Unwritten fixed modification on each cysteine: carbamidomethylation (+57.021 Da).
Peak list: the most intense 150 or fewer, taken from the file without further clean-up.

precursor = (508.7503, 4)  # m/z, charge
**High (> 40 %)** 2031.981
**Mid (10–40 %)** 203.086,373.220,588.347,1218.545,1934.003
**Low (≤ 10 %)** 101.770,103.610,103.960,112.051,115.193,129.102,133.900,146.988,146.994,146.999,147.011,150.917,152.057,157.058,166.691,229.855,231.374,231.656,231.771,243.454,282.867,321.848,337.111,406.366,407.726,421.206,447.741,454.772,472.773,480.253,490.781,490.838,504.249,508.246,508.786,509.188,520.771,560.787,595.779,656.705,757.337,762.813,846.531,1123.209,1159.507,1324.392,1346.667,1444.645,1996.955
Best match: GRQPMRVS[+79.9663]PEPESKPTR 0.90
Modifications: phosphorylation on S8
Chemical formula: C81H139N28O29PS
From protein: C2H2-type domain-containing protein (A0A913Y0L7)
Neutral mass: 2030.972 Da
Order not shown by the fragments: G1-S8, P9-E10, P11-E12, S13-K14, P15-R17
Fragment ions:
y3	373.220
y5	588.347
y7++	407.726
y9++	520.771
b10	1218.545
b12	1444.645
b8-H3PO4++	447.741
b10-H3PO4++	560.787
b12-H3PO4	1346.667
b13-H2O++	757.337
precursor-H2O++++	504.249
precursor	2031.981

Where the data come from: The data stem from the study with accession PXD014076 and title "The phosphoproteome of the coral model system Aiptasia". Sample source (organism): Exaiptasia diaphana. Urea lysis, FASP trypsin/Lys-C digestion, high pH reversed-phase fractionation, TiO2 phosphopeptide enrichment, nanoLC on C18 with Q Exactive HF (DDA) or Orbitrap Fusion Lumos (DIA). Experimental condition: material: whole anemones; extract: TiO2 phosphopeptide enrichment after high pH fractionation. Proteins were proteolysed with trypsin. The peak lists were processed by MaxQuant, which moves fragments of known charge to their 1+ m/z.